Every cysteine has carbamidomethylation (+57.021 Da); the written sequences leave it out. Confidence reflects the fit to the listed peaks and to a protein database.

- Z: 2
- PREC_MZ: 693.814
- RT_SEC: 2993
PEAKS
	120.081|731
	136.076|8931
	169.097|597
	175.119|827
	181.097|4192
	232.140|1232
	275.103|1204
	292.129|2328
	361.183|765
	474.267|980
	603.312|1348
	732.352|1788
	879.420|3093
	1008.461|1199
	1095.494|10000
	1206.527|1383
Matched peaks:
y9	1095.49
immonium Y	136.08
y7	879.42
b2	292.13
y6	732.35
y10-NH3	1206.53
y5	603.31
y2	232.14
b2-NH3	275.10
y8	1008.46
y4	474.27
y1	175.12
y3	361.18
immonium F	120.08
Possible identities:
1. YQSEFEEIEGR, near certain
Modifications: none | Molecular formula: C60H87N15O23 | Explained intensity: 88% | Protein match: Dystrophin (DMD, P11532) | Position in protein: 1018-1028 | Observed mass: 1385.613 Da | Residues the ladder does not order: Y1-Q2

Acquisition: The biological source of the sample is Homo sapiens. Experimental condition: clinical group: histologically normal; time: adult; material: urinary bladder; extract: basic reversed-phase peptide fractionation; method: basic reversed-phase fractionation, LTQ Orbitrap Elite; fraction: 15. The enzyme used for digestion was trypsin. Fragmentation used: HCD.